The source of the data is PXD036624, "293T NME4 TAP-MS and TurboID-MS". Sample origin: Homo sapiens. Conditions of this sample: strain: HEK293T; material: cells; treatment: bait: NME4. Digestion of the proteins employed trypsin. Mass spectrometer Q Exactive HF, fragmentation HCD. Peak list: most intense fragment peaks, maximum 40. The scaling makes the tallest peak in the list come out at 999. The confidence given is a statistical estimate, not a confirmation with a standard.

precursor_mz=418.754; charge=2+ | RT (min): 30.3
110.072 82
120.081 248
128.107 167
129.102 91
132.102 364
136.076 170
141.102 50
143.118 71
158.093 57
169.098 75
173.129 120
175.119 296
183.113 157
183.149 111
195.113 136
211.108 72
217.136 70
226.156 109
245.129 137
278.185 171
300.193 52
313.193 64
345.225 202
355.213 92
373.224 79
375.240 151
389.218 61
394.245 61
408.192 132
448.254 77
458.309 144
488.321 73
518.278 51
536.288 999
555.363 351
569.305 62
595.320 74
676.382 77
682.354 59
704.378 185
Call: LKGYSIR 55%
Ions assigned: imm(Y) (136.076) | y1-NH3 (158.093) | y1 (175.119) | y3 (375.240) | y5 (595.320)